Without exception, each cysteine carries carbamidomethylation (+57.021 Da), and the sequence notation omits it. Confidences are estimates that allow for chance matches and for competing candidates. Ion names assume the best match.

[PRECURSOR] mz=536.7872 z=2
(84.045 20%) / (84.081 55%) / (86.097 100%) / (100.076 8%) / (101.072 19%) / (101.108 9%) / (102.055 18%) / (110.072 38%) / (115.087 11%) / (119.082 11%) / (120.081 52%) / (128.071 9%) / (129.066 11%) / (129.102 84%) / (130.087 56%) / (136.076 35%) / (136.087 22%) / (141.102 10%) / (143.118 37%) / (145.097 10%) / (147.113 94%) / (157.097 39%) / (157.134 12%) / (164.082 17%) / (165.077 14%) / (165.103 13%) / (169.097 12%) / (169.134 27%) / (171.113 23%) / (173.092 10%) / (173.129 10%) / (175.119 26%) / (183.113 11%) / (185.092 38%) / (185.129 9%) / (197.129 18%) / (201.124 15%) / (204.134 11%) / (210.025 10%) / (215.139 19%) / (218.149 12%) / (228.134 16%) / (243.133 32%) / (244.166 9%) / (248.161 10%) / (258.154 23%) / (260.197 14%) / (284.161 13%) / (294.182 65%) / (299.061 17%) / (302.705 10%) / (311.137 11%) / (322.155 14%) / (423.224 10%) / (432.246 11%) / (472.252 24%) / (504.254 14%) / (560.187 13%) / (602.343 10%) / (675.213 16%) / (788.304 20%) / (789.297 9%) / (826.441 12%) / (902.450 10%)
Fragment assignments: 147.113 y1 | 260.197 y2 | 432.246 y4 | 602.343 y6 | 423.224 y9++ | 902.450 y10 | 171.113 b2 | 228.134 b3 | 129.102 y1-H2O | 130.087 y1-NH3 | 143.118 a2 | 84.081 immonium K-NH3 | 86.097 immonium L/I | 101.108 immonium K
Suggested sequence: VAGDGAAVGDLK
Probability correct: 99%
Close rivals: none in contention
Chemical formula: C45H77N13O17; Theoretical neutral mass: 1071.5560 Da; Precursor error: +3.5 ppm; Matched intensity: 37%; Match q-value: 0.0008; Protein match: Peptidase M16 N-terminal domain-containing protein (ucr-2.3, Q9TZ33); Observed mass: 1071.560 Da; Termini: one end was not made by the enzyme; Residues the ladder does not order: V1-A2, D4-A6, A7-V8, G9-D10

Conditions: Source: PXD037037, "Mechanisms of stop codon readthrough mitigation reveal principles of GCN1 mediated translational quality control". Species in the dataset: Caenorhabditis elegans and Homo sapiens. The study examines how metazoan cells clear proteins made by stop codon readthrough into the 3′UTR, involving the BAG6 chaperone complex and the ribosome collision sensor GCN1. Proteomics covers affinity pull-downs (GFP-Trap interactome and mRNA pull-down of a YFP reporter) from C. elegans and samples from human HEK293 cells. The peptides come from proteins digested with trypsin. Instrument: Q Exactive HF (fragmentation by HCD).